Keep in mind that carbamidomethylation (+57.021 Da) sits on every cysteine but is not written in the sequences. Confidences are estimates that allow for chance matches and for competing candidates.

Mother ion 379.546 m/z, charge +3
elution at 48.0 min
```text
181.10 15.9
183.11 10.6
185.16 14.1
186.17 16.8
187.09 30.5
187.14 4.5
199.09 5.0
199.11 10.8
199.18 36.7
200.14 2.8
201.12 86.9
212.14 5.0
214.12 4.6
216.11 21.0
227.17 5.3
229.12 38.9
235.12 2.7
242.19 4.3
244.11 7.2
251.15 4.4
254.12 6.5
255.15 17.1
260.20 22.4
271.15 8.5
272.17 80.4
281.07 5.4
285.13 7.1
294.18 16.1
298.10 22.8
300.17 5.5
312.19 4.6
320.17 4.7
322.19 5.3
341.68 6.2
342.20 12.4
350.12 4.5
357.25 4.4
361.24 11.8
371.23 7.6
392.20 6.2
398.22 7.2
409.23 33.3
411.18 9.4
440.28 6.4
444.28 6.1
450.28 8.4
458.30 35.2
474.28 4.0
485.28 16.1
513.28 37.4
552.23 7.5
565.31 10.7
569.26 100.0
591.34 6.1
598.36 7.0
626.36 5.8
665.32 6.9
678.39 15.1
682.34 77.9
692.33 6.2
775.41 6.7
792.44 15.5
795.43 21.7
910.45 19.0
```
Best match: LLDLLCHPR [99%]
Intensity explained: 57%
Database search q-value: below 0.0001
Peak labels: 569.26 is y4; 201.12 is internal-LD-28; 272.17 is y2; 682.34 is y5; 229.12 is internal-LD; 199.18 is a2; 409.23 is y3; 298.10 is internal-CH; 795.43 is y6; 910.45 is y7; 255.15 is y2-17; 342.20 is b3; 411.18 is internal-LCH; 552.23 is y4-17; 398.22 is y6^2+; 285.13 is y4^2+; 665.32 is y5-17; 341.68 is y5^2+; 392.20 is y3-17; 227.17 is b2; 235.12 is internal-HP

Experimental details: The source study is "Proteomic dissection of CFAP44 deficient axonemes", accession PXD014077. The sample is from Leishmania mexicana MHOM/GT/2001/U1103. The sample: strain: MHOM/GT/2001/U1103 Cas9 T7; material: flagellar skeletons (axonemes) of promastigotes; genotype: parental (Cas9 T7); extract: detergent- and salt-insoluble flagellar skeleton fraction. The digesting enzyme was trypsin. The fragmentation method was HCD, and the measurements were made on Q Exactive.